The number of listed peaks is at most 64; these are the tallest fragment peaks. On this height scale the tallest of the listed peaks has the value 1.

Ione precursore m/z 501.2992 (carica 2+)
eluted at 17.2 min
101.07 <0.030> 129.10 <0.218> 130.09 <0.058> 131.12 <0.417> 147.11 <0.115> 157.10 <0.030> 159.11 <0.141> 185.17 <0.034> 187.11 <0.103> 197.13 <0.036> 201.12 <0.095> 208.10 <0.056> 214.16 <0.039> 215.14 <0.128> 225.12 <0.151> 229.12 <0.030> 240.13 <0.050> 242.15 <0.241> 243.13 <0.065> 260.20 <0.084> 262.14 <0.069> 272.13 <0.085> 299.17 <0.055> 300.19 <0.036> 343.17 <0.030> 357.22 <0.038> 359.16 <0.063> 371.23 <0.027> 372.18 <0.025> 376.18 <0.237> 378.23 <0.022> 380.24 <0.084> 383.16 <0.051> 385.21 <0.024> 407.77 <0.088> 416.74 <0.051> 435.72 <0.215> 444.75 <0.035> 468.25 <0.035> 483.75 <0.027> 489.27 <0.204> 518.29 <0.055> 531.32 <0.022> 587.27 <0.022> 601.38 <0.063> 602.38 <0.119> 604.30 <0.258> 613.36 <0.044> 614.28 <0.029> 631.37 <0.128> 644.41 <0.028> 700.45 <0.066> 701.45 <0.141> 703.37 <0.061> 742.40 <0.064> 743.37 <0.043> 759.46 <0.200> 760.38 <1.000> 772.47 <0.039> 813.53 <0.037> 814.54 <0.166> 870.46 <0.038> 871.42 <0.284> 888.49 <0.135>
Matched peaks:
mz,ion
147.11,y1 +K
260.20,y2 +L
518.29,y4 +EE
631.37,y5 +L
759.46,y6 +K
380.24,y6 2+
444.75,y7 2+ +E
243.13,b2 +LE
371.23,b3 +K
613.36,b5 +LE
742.40,b6 +E
129.10,y1-H2O
130.09,y1-NH3
225.12,b2-H2O
215.14,a2
372.18,int LEE
Peptide matches:
- LEKLEELK (0.99)
Mods: none | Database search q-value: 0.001 | Measured neutral mass: 1000.584 Da | Stretches of unproven order: none
Likely co-fragmented peptide: SVIVNALRK, charge 2, m/z 500.32; its peaks: b2 187.11, b3 300.19, y5 601.38, y6 700.45, y7 813.53

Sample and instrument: Source organism: Desulfofundulus sp. TPOSR. The study asks which enzymes a newly isolated thermophilic sulfate reducer uses to oxidise methanol, since its methyl transferase operon is incomplete. Cells were grown with sulfate and methanol, ethanol or lactate as electron donor, in medium with or without cobalt and vitamin B12, and whole-cell proteomes were compared by label-free quantification. Conditions of this sample: strain: TPOSR (DSM 110707); genome: GCF_011393055.1; material: cells; treatment: lactate (20 mM) as electron donor; time: mid-exponential phase. Enzyme used for proteolysis: trypsin. Spectra were acquired by HCD fragmentation; the instrument was Orbitrap Exploris 480.